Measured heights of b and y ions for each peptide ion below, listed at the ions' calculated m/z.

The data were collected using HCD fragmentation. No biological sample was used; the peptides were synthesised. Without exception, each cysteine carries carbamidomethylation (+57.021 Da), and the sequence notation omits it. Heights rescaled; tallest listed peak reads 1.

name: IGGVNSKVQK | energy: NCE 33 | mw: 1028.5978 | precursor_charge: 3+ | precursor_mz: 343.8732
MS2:
  147.113,0.380 (y1)
  171.113,0.100 (b2)
  228.134,0.220 (b3)
  275.171,0.330 (y2)
  295.187,0.040 (y5++)
  352.208,0.200 (y6++)
  374.240,0.520 (y3)
  401.743,0.060 (y7++)
  430.253,0.240 (y8++)
  458.764,0.120 (y9++)
  502.335,0.240 (y4)
  589.367,0.690 (y5)
  703.410,1.000 (y6)
  802.478,0.040 (y7)
END

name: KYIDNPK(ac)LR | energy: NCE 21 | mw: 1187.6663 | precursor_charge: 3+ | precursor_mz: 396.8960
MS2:
  175.119,0.050 (y1)
  278.184,1.000 (y4++)
  288.203,0.330 (y2)
  292.166,0.020 (b2)
  405.250,0.050 (b3)
  458.309,0.200 (y3)
  520.277,0.140 (b4)
  555.361,0.240 (y4)
  634.320,0.070 (b5)
  731.372,0.040 (b6)
END

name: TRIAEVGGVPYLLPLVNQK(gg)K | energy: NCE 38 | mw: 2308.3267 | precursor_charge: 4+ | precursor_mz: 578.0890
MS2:
  147.113,0.040 (y1)
  186.124,0.020 (b3++)
  258.156,0.020 (b2)
  335.698,0.010 (b6++)
  364.208,0.020 (b7++)
  371.240,0.020 (b3)
  389.251,0.120 (y2)
  392.719,0.020 (b8++)
  442.277,0.060 (b4)
  470.782,0.110 (y7++)
  517.309,0.070 (y3)
  571.320,0.280 (b5)
  572.311,0.070 (b11++)
  631.352,0.300 (y4)
  670.388,0.060 (b6)
  713.924,0.020 (y11++)
  727.410,0.080 (b7)
  730.421,0.150 (y5)
  784.431,1.000 (b8)
  843.505,0.050 (y6)
  883.500,0.230 (b9)
  940.557,0.650 (y7)
  1053.641,0.100 (y8)
  1143.616,0.020 (b11)
  1166.726,0.050 (y9)
  1329.789,0.010 (y10)
END